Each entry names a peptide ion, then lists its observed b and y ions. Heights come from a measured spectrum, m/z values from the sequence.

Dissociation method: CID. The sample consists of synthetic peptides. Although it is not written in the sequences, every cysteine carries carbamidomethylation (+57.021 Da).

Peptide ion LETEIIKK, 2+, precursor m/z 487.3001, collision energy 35
243.134	48	b2
251.192	2	y4^2+
315.713	1	y5^2+
344.182	11	b3
366.237	32	y6^2+
388.292	12	y3
414.247	2	b7^2+
430.758	54	y7^2+
473.224	11	b4
501.376	15	y4
586.308	9	b5
630.419	12	y5
731.466	100	y6
860.509	18	y7

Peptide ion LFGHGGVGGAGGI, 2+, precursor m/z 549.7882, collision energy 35
189.123	7	y2
246.145	16	y3
261.160	7	b2
285.145	1	b6^2+
317.182	6	y4
318.181	3	b3
374.203	9	y5
391.201	3	y10^2+
391.701	1	b9^2+
419.712	7	y11^2+
427.219	10	b10^2+
431.225	31	y6
455.240	23	b4
484.241	100	b12^2+
493.246	33	y12^2+
512.262	15	b5
530.293	2	y7
569.283	5	b6
587.315	2	y8
644.336	78	y9
668.352	49	b7
725.373	19	b8
781.395	4	y10
782.394	17	b9
838.417	42	y11
853.432	59	b10
910.453	25	b11
967.474	26	b12
985.485	5	y12

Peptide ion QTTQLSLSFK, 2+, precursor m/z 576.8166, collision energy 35
230.114	22	b2
294.181	22	y2
381.213	89	y3
462.263	22	y8^2+
494.297	44	y4
581.329	78	y5
694.413	100	y6
822.472	22	y7
923.520	33	y8

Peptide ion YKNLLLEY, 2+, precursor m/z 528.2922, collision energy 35
182.081	80	y1
424.208	40	y3
437.755	40	b7^2+
519.293	100	b4
632.377	40	b5
745.461	40	b6
874.503	80	b7

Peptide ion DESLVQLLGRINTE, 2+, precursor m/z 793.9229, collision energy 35
249.108	7	y2
332.109	2	b3
363.151	11	y3
445.193	3	b4
458.267	13	y8^2+
476.235	10	y4
544.261	7	b5
556.309	18	b10^2+
571.830	2	y10^2+
612.851	6	b11^2+
628.372	2	y11^2+
632.336	16	y5
669.872	12	b12^2+
671.888	20	y12^2+
672.320	18	b6
689.358	55	y6
720.396	100	b13^2+
736.409	6	y13^2+
785.404	93	b7
802.442	15	y7
898.488	39	b8
915.526	8	y8
955.509	14	b9
1043.584	15	y9
1111.611	54	b10
1142.653	5	y10
1224.695	74	b11
1338.738	27	b12
1342.769	1	y12

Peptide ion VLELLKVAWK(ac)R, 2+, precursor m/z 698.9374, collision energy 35
213.160	6	b2
342.202	14	b3
345.224	11	y2
348.736	4	b6^2+
351.208	1	y5^2+
398.271	2	b7^2+
415.256	15	y6^2+
433.789	7	b8^2+
455.286	36	b4
471.798	5	y7^2+
526.829	6	b9^2+
528.340	19	y8^2+
531.304	43	y3
568.370	35	b5
592.861	38	y9^2+
602.341	96	y4
649.403	29	y10^2+
701.409	3	y5
795.534	35	b7
829.504	100	y6
866.571	20	b8
942.588	42	y7
1052.650	16	b9
1055.672	13	y8
1184.715	15	y9
1222.756	21	b10

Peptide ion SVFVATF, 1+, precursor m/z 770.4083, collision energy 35
267.134	3	y2
334.176	15	b3
433.245	29	b4
437.239	9	y4
504.282	61	b5
584.308	24	y5
605.329	100	b6

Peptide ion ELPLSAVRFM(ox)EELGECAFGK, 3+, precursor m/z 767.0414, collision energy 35
243.134	5	b2
351.203	7	y3
422.240	2	y4
441.213	7	y8^2+
540.303	2	b5
580.810	2	b10^2+
582.270	9	y5
611.340	5	b6
643.773	5	y11^2+
645.332	9	b11^2+
709.853	11	b12^2+
710.408	14	b7
711.313	11	y6
717.307	7	y12^2+
795.358	27	y13^2+
844.892	27	y14^2+
859.427	5	b15^2+
866.509	2	b8
880.411	18	y15^2+
881.419	20	y8
923.927	34	y16^2+
939.442	2	b16^2+
974.961	5	b17^2+
980.469	9	y17^2+
1010.461	5	y9
1028.995	100	y18^2+
1048.495	14	b18^2+
1077.006	5	b19^2+
1139.504	5	y10